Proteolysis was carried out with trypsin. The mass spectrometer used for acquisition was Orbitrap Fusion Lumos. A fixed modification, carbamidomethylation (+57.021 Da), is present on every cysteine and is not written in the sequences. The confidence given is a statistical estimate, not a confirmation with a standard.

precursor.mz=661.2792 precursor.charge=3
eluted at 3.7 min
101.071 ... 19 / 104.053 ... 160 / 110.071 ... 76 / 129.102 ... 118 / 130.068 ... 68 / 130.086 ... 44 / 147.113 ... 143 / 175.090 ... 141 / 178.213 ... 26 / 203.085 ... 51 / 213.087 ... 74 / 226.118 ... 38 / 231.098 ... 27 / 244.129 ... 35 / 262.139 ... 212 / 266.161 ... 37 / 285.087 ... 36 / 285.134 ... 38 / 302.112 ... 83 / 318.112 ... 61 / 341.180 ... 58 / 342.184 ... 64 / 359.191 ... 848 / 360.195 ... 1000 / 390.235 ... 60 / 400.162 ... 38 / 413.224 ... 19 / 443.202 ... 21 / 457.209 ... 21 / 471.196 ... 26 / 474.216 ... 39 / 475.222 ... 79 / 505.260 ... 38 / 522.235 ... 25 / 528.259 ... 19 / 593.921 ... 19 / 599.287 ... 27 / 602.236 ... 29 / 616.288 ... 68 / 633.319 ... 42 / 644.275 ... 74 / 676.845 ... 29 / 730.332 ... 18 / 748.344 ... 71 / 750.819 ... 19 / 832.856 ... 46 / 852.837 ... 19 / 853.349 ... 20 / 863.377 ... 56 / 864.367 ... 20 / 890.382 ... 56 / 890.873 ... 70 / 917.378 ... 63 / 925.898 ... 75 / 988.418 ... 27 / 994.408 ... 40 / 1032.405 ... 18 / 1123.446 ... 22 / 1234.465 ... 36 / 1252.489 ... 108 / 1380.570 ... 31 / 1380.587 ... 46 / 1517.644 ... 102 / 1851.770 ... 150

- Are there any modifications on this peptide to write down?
  Modifications to report: none.

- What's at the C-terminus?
  That is lysine (K).

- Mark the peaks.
  y1 147.113; y2 262.139; y3 390.235; y4 505.260; y5 633.319; y6 748.344; y7 863.377; y8 994.408; y9 1123.446; y10 1252.489; y11 1380.587; y12 1517.644; y13^2 832.856; y14^2 890.382; y14^3 593.921; y15^2 925.898; b2 203.085; b3 318.112; b5 602.236; b6 730.332; b8 988.418; b10 1234.465; y1-H2O 129.102; y1-NH3 130.086; y2-H2O 244.129; y5-NH3 616.288; y12-NH3^2 750.819; y15-NH3^2 917.378; a2 175.090; int(DFH) 400.162; int(ADFH) 471.196; int(DFHK) 528.259; imm(Q) 101.071; imm(M) 104.053; imm(H) 110.071

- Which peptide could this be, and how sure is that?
  1. MADFHKEEMDDQDKDK, probability 0.99